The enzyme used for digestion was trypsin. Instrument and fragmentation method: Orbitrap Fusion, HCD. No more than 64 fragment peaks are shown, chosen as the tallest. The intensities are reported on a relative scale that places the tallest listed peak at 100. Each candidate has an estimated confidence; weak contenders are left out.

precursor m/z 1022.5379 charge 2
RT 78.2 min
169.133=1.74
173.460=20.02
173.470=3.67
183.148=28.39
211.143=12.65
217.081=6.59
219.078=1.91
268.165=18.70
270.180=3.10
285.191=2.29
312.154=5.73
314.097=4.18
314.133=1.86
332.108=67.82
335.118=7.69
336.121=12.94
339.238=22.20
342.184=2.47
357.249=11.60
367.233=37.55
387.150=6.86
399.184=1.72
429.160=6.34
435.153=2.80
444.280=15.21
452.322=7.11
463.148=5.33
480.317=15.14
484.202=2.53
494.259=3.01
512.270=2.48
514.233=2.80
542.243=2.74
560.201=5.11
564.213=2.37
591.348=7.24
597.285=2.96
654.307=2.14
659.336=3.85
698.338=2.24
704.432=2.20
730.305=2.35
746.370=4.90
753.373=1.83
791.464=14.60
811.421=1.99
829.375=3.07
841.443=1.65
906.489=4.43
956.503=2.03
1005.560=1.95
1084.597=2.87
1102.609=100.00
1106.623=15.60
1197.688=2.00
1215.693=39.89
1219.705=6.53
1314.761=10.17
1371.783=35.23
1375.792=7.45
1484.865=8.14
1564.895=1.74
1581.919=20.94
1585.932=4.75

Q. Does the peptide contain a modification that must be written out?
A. No reportable modification.

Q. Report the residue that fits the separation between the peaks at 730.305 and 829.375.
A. Difference 99.070, in line with valine (V) (residue mass 99.068).

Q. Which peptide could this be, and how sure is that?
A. TDDMPIGVIPVDSLFSPIK
ID confidence: 0.99
Other contenders: -

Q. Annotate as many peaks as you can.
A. 357.249: y(3), 444.280: y(4), 591.348: y(5), 704.432: y(6), 791.464: y(7), 906.489: y(8), 1005.560: y(9), 1102.609: y(10), 1215.693: y(11), 1314.761: y(12), 1371.783: y(13), 1484.865: y(14), 1581.919: y(15), 217.081: b(2), 332.108: b(3), 463.148: b(4), 560.201: b(5), 730.305: b(7), 829.375: b(8), 339.238: y(3)-H2O, 1084.597: y(10)-H2O, 1197.688: y(11)-H2O, 1564.895: y(15)-NH3, 314.097: b(3)-H2O, 435.153: a(4), 183.148: PI-CO internal, 211.143: PI internal, 268.165: PIG internal, 270.180: IGV internal, 312.154: PVD internal, 342.184: MPI internal, 367.233: PIGV internal, 399.184: PVDS internal, 480.317: PIGVI internal, 512.270: PVDSL internal, 659.336: PVDSLF internal

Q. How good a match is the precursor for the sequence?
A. Theory gives m/z 1022.5372; the error is then +0.7 ppm.

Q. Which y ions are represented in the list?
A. y3, y4, y5, y6, y7, y8, y9, y10, y11, y12, y13, y14 and y15.

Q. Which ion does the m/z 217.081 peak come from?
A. m/z 217.081 is labelled b(2), which refers to the first 2 residues (TD), charge 1+.

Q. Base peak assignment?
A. Peak at m/z 1102.609, assigned y(10): the last 10 residues (PVDSLFSPIK), charge 1+.